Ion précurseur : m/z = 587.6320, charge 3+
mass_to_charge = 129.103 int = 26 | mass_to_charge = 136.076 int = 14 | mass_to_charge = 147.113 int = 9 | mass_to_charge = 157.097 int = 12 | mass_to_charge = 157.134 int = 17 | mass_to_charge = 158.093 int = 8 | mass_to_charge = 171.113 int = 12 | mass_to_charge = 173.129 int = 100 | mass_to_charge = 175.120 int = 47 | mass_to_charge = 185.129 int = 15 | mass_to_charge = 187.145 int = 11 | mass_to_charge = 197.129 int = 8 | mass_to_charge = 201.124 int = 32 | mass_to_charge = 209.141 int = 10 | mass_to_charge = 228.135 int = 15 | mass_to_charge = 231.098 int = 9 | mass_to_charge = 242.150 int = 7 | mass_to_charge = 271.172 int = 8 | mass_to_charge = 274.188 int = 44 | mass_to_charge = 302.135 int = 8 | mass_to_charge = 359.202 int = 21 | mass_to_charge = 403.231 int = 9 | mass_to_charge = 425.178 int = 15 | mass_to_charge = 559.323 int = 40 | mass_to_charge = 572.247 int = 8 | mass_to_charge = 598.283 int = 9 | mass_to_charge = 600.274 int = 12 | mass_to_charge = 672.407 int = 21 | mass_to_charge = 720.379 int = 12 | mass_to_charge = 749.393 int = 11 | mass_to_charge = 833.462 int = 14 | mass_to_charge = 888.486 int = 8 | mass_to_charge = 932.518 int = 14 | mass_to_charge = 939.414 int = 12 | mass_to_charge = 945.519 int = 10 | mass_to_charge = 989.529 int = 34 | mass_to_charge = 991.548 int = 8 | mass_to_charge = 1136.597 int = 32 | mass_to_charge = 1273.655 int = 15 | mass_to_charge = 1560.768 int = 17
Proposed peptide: SISAEHFTTDLGVEVR
Confidence: secure
Elemental formula: C76H121N21O27
Explained intensity: 64%
Cleavages seen: 10 of 15
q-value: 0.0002
Neutral mass: 1759.874 Da
Ions assigned: internal GV-CO at 129.10, internal GV at 157.10, y1-NH3 at 158.09, internal LG at 171.11, a2 at 173.13, y1 at 175.12, b2 at 201.12, y2 at 274.19, y3 at 403.23, internal SAEH at 425.18, y5 at 559.32, y6 at 672.41, y8 at 888.49, y9 at 989.53, y10 at 1136.60, y11 at 1273.66, y14 at 1560.77

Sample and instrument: Sample organism: Streptomyces rimosus subsp. rimosus. The sample: material: cells. For digestion, trypsin was used. The data come from Q Exactive HF. The peak lists were processed by MaxQuant, which moves fragments of known charge to their 1+ m/z.